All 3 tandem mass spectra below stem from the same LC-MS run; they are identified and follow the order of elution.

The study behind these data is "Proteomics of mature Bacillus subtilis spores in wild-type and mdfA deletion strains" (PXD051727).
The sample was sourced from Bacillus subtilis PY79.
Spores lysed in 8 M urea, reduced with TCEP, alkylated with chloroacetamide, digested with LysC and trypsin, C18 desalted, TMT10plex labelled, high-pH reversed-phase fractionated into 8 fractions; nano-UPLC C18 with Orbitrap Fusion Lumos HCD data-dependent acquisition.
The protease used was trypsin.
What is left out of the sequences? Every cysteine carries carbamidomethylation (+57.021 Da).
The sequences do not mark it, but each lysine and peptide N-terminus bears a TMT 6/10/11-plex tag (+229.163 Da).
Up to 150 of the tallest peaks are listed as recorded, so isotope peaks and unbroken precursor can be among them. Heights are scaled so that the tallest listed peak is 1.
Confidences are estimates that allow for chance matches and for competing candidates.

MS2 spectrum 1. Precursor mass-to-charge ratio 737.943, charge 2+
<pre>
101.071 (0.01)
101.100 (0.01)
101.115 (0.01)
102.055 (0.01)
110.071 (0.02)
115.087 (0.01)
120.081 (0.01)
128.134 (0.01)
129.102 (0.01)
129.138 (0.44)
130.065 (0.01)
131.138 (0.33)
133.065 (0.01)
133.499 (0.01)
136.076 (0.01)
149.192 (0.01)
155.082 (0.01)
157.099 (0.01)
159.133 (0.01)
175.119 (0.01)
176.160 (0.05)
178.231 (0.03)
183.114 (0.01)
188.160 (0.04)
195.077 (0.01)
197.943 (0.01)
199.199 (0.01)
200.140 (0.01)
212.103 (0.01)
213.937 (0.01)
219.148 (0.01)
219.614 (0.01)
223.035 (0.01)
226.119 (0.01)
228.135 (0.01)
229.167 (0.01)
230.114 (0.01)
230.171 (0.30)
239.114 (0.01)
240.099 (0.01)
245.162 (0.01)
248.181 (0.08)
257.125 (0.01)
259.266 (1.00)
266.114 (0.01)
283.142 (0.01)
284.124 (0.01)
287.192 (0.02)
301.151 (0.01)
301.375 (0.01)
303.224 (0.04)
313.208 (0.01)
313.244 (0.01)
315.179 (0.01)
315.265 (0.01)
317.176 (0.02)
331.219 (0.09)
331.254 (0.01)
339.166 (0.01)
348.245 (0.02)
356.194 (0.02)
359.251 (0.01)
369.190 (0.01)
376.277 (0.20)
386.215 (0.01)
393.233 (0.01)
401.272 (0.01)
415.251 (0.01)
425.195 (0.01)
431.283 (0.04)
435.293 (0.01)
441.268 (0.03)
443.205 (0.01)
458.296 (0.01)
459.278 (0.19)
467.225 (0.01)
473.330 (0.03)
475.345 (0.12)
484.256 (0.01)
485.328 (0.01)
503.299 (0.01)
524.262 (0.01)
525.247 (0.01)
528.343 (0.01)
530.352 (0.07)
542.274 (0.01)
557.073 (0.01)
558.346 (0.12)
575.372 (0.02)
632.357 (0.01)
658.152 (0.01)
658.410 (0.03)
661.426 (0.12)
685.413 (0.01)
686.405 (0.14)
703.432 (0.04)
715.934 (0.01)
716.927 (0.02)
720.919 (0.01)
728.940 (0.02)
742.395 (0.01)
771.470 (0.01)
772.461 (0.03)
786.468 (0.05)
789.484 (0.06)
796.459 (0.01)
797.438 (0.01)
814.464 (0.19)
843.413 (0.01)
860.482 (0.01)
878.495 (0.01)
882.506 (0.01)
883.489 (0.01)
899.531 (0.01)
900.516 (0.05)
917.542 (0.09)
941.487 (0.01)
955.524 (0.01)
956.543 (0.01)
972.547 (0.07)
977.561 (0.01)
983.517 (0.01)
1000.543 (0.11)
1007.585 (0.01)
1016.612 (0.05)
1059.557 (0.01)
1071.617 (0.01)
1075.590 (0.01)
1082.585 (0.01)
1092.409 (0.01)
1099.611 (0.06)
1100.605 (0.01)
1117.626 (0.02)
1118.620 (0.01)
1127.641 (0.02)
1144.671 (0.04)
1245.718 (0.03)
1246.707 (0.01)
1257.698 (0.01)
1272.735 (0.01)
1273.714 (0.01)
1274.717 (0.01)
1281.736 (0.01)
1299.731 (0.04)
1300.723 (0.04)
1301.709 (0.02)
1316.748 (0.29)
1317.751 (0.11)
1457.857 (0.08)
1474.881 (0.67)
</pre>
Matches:
  TQVQQWVK - 0.99
Monoisotopic mass: 1473.8709 Da
Fragment ions:
101.071 Q immonium
128.134 reporter ion
129.138 reporter ion
131.138 reporter ion
230.171 whole tag
303.224 a1
331.219 b1
356.194 internal QVQ
359.251 y1-NH3
376.277 y1
431.283 a2
441.268 b2-H2O
443.205 internal QQW
459.278 b2
475.345 y2
484.256 internal QVQQ
530.352 a3
542.274 internal VQQW
558.346 b3
658.410 a4
661.426 y3
686.405 b4
728.940 precursor-H2O^2+
771.470 y4-H2O
772.461 y4-NH3
786.468 a5
789.484 y4
796.459 b5-H2O
797.438 b5-NH3
814.464 b5
900.516 y5-NH3
917.542 y5
972.547 a6
983.517 b6-NH3
1000.543 b6
1016.612 y6
1071.617 a7
1082.585 b7-NH3
1099.611 b7
1100.605 b7 M+1
1127.641 y7-NH3
1144.671 y7
1474.881 precursor

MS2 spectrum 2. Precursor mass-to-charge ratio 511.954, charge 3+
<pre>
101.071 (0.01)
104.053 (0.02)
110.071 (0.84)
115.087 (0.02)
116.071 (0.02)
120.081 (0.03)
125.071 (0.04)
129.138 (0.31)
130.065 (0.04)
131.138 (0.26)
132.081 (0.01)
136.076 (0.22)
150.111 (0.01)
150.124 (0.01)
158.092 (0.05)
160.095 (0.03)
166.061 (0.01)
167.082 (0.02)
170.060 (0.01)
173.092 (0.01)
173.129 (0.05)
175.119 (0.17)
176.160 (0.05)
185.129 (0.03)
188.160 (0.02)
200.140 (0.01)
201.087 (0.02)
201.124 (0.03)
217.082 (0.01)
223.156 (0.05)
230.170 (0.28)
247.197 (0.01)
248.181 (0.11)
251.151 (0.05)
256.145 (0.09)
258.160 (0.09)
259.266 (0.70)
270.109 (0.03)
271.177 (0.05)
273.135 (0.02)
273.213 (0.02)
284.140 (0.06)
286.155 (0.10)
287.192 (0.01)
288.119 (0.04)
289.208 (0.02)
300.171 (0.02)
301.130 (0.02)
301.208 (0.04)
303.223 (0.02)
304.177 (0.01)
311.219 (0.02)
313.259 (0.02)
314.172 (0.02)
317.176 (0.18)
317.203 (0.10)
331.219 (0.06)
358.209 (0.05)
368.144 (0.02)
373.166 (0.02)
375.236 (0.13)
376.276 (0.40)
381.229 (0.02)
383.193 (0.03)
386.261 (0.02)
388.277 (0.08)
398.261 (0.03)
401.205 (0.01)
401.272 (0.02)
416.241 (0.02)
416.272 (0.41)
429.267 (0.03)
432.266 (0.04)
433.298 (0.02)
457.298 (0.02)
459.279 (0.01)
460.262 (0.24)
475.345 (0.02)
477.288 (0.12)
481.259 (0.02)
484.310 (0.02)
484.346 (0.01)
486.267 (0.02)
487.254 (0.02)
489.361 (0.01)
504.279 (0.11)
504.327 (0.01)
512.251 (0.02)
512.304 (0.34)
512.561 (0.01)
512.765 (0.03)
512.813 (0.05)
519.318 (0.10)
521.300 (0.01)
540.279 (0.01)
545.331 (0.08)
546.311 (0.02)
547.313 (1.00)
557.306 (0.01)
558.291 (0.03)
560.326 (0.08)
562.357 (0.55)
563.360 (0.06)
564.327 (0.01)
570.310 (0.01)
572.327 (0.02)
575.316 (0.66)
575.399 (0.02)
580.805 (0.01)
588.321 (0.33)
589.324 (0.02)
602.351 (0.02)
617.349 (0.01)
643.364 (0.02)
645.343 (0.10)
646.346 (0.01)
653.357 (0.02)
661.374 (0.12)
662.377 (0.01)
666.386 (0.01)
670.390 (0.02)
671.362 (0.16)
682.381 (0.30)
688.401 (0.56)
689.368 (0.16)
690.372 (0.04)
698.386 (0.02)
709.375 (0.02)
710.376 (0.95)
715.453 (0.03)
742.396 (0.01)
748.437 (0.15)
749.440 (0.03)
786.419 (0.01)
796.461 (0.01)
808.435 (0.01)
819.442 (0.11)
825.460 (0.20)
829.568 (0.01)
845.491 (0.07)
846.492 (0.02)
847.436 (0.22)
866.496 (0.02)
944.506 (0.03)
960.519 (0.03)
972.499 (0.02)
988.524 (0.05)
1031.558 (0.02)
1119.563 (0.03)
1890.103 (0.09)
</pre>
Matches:
  TEQTPWWK - 0.99
Monoisotopic mass: 1532.8393 Da
Fragment ions:
101.071 Q immonium
129.138 reporter ion
131.138 reporter ion
230.170 whole tag
303.223 a1
331.219 b1
376.276 y1
432.266 a2
460.262 b2
545.331 y2-NH3
560.326 a3
562.357 y2
563.360 y2 M+1
570.310 b3-H2O
588.321 b3
589.324 b3 M+1
661.374 a4
662.377 a4 M+1
671.362 b4-H2O
689.368 b4
690.372 b4 M+1
748.437 y3
749.440 y3 M+1
786.419 b5
845.491 y4
846.492 y4 M+1
944.506 a6
972.499 b6

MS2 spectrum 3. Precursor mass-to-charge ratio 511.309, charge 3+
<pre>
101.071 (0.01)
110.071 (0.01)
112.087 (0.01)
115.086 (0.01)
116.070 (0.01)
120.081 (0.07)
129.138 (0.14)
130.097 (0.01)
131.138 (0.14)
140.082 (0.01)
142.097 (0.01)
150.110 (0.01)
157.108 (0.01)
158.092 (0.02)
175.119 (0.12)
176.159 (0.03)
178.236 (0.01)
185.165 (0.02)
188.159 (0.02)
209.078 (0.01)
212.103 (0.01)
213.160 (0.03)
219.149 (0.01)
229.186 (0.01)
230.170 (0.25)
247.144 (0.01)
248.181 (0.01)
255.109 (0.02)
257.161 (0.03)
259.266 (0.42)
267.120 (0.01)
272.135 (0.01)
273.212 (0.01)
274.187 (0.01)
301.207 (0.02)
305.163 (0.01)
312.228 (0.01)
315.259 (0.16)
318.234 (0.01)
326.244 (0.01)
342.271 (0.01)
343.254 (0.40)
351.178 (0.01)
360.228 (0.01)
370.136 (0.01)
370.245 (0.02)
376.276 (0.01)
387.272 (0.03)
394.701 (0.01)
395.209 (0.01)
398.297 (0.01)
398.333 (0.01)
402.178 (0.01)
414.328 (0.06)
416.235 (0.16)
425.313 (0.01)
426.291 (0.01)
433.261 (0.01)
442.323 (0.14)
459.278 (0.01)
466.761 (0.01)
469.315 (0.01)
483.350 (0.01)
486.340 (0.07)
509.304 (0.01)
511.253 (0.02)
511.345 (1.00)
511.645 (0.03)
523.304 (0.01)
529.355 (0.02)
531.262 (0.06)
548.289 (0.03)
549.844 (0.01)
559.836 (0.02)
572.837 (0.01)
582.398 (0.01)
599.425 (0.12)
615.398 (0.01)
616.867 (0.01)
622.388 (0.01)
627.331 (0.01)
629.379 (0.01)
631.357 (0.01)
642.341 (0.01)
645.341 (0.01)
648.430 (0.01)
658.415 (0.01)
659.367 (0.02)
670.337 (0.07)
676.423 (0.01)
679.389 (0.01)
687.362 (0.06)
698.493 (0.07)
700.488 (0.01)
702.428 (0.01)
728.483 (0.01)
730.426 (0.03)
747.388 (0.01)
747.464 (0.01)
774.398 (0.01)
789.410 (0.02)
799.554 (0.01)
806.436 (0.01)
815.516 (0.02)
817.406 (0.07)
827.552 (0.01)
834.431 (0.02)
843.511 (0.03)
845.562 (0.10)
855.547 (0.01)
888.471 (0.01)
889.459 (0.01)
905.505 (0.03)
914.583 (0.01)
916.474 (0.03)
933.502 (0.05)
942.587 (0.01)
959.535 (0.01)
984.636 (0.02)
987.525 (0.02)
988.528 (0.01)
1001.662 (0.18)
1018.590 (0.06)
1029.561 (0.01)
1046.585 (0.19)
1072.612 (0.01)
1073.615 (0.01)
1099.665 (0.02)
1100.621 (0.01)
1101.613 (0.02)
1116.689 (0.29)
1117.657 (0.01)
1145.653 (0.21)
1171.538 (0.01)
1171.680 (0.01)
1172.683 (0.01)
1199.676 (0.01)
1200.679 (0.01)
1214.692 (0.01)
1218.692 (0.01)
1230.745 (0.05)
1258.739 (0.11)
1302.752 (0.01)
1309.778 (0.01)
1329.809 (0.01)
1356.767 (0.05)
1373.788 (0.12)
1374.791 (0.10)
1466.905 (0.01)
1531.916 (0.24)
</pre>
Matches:
  ADDRFVLVLVR - 0.99
Monoisotopic mass: 1530.9085 Da
Fragment ions:
112.087 R-NH3 immonium
120.081 F immonium
129.138 reporter ion
131.138 reporter ion
157.108 y1-H2O
158.092 y1-NH3
175.119 y1
185.165 internal VL-CO
213.160 internal VL
219.149 internal FV-CO
230.170 whole tag
247.144 internal FV
257.161 y2-NH3
272.135 internal DR
273.212 a1
274.187 y2
301.207 b1
312.228 internal VLV
326.244 internal LVL
360.228 internal FVL
370.245 y3-NH3
387.272 y3
416.235 b2
425.313 internal VLVL
469.315 y4-NH3
486.340 y4
531.262 b3
549.844 y9-H2O^2+
582.398 y5-NH3
599.425 y5
659.367 a4
670.337 b4-NH3
687.362 b4
698.493 y6
806.436 a5
817.406 b5-NH3
834.431 b5
845.562 y7
905.505 a6
916.474 b6-NH3
933.502 b6
984.636 y8-NH3
1001.662 y8
1018.590 a7
1029.561 b7-NH3
1046.585 b7
1099.665 y9-NH3
1116.689 y9
1117.657 a8
1145.653 b8
1214.692 y10-NH3
1230.745 a9
1258.739 b9
1531.916 precursor